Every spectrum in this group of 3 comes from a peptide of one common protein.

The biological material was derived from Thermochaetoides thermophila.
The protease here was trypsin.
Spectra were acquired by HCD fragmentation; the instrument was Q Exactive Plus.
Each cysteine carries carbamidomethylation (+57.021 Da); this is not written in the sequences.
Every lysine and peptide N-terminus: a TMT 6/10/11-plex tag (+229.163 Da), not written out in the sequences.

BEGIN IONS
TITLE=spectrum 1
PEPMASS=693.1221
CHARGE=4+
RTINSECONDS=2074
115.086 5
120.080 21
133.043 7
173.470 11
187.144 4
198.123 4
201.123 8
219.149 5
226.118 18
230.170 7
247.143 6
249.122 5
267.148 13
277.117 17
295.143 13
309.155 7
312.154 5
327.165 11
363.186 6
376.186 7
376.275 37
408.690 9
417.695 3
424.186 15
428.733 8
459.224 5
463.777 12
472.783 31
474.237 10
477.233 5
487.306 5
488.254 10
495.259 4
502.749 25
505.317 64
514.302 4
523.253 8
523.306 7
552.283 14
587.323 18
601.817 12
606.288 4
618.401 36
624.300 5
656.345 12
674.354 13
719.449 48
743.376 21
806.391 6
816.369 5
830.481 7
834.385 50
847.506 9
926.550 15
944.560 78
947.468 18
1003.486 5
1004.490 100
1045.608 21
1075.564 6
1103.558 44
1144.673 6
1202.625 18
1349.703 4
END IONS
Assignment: EEVSCLGVVFFEVTPQTLEK, 99%
Peaks accounted for: imm F at 120.08, imm C(cam) at 133.04, PQ-CO internal at 198.12, VT internal at 201.12, VF-CO internal at 219.15, PQ internal at 226.12, tag ion at 230.17, VF internal at 247.14, FE-CO internal at 249.12, FF-CO internal at 267.15, FE internal at 277.12, FF internal at 295.14, TPQ-H2O internal at 309.16, TPQ internal at 327.17, FEV internal at 376.19, y1 at 376.28, FFE internal at 424.19, y6-H2O^2 at 463.78, y6^2 at 472.78, FEVT internal at 477.23, y2-H2O at 487.31, b2 at 488.25, y2 at 505.32, y7-H2O^2 at 514.30, VFFE internal at 523.25, y7^2 at 523.31, b3 at 587.32, y3 at 618.40, b4-H2O at 656.35, b4 at 674.35, y4 at 719.45, a5 at 806.39, b5-H2O at 816.37, y5-NH3 at 830.48, b5 at 834.39, y5 at 847.51, y6-H2O at 926.55, y6 at 944.56, b6 at 947.47, b7 at 1004.49, y7 at 1045.61, a8 at 1075.56, b8 at 1103.56, y8 at 1144.67, b9 at 1202.63, b10 at 1349.70

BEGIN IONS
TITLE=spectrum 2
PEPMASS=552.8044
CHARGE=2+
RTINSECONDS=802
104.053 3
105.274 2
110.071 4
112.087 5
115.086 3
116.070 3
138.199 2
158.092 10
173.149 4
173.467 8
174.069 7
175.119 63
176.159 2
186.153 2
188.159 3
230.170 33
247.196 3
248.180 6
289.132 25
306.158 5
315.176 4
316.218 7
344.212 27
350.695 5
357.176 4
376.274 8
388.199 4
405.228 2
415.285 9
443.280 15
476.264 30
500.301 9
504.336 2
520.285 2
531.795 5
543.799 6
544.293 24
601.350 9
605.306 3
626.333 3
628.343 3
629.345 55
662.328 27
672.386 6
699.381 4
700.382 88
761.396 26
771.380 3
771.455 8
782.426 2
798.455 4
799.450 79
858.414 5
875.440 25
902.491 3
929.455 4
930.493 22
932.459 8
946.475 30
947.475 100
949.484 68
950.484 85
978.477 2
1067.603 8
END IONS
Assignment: NVGEAVMR, 99%
Peaks accounted for: imm M at 104.05, imm R-NH3 at 112.09, y1-NH3 at 158.09, y1 at 175.12, tag ion at 230.17, y2-NH3 at 289.13, y2 at 306.16, a1 at 316.22, b1 at 344.21, VGEA internal at 357.18, y3-NH3 at 388.20, y3 at 405.23, a2 at 415.29, b2 at 443.28, y4 at 476.26, b3 at 500.30, p-H2O^2 at 543.80, p-NH3^2 at 544.29, a4 at 601.35, y5 at 605.31, b4 at 629.35, y6 at 662.33, a5 at 672.39, b5 at 700.38, y7 at 761.40, a6 at 771.46, b6-NH3 at 782.43, b6 at 799.45, a7 at 902.49, b7 at 930.49

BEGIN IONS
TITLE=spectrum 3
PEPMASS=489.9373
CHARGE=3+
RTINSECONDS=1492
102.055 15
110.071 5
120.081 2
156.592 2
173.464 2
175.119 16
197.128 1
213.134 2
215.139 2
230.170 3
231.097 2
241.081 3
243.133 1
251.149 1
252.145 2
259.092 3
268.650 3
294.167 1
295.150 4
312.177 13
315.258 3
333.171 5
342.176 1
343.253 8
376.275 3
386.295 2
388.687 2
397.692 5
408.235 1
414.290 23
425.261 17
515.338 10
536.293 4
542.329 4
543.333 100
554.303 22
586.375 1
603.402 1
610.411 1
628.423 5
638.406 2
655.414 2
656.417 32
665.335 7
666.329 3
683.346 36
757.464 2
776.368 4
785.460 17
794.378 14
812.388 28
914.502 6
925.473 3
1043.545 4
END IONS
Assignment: LAEIEEELHR, 99%
Peaks accounted for: imm E at 102.06, imm H at 110.07, y2^2 at 156.59, y1 at 175.12, y3^2 at 213.13, EI-CO internal at 215.14, tag ion at 230.17, EE-CO internal at 231.10, EE-H2O internal at 241.08, EI internal at 243.13, LH internal at 251.15, EE internal at 259.09, y4-H2O^2 at 268.65, y2-H2O at 294.17, y2-NH3 at 295.15, y2 at 312.18, a1 at 315.26, y5-H2O^2 at 333.17, y5^2 at 342.18, b1 at 343.25, a2 at 386.30, y6-H2O^2 at 397.69, y3-NH3 at 408.24, b2 at 414.29, y3 at 425.26, a3 at 515.34, y4-H2O at 536.29, b3 at 543.33, y4 at 554.30, a4 at 628.42, b4-H2O at 638.41, b4 at 656.42, y5-H2O at 665.34, y5 at 683.35, a5 at 757.46, b5 at 785.46, y6-H2O at 794.38, y6 at 812.39, b6 at 914.50, y7 at 925.47, b7 at 1043.55

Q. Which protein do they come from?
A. Histidine biosynthesis trifunctional protein (CTHT_0060690, G0SF38, Chaetomium thermophilum).

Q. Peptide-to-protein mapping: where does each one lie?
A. EEVSCLGVVFFEVTPQTLEK (29-48), LAEIEEELHR (714-723), NVGEAVMR (838-845).

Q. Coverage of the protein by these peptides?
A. Coverage: 38 of 869 residues, 4%.